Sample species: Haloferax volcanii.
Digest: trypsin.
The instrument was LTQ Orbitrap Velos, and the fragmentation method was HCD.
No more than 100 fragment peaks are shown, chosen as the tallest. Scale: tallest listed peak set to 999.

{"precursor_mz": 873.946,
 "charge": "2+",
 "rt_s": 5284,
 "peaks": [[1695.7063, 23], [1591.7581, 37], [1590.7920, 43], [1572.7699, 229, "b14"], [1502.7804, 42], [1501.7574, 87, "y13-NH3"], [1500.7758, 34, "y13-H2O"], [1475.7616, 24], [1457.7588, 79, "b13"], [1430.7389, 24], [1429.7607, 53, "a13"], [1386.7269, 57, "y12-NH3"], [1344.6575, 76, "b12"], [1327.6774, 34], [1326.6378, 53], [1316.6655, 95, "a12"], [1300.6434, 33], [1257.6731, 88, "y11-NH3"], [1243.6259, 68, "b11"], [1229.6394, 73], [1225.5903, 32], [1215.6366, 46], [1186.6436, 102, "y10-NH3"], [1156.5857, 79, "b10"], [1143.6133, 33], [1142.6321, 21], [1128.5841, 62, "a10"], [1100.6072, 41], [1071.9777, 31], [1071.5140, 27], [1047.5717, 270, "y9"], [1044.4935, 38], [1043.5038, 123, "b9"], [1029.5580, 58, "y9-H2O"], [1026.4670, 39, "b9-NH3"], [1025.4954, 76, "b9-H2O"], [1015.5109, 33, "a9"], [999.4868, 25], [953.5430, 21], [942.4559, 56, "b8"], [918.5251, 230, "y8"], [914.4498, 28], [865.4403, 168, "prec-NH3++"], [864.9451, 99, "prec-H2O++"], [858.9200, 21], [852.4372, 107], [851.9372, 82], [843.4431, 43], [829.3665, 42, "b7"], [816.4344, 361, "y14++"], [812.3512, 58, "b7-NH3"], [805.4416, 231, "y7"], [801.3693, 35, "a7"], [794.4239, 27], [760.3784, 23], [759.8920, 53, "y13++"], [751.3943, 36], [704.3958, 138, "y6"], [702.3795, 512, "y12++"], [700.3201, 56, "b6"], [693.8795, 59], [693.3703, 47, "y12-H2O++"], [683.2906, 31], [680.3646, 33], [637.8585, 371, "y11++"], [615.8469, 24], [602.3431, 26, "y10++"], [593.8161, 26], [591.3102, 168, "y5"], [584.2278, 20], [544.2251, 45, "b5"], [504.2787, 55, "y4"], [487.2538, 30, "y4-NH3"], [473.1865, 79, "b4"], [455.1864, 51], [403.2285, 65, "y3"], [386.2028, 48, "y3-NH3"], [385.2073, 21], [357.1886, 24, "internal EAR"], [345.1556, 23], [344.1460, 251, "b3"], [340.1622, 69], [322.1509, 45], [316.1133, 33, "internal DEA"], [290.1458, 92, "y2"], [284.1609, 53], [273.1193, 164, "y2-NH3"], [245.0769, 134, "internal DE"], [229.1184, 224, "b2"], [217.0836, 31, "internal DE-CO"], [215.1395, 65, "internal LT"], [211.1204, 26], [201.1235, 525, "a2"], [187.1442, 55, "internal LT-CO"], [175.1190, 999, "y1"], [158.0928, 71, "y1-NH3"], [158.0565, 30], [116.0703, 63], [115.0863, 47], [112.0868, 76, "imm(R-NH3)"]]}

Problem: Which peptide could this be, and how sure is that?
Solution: DLDEARELTLSTIDR [0.99]

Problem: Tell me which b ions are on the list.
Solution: b2, b3, b4, b5, b6, b7, b8, b9, b10, b11, b12, b13 and b14.

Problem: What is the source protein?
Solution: Translation initiation factor eIF-2B (FQA18_04565, A0A6C0UW22), residues 80 to 94; number of other genes with the same peptide: 1.

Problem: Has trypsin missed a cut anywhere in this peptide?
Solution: 1 (after R6).

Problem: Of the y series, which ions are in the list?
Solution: y1, y2, y3, y4, y5, y6, y7, y8, y9, y10, y11, y12, y13 and y14.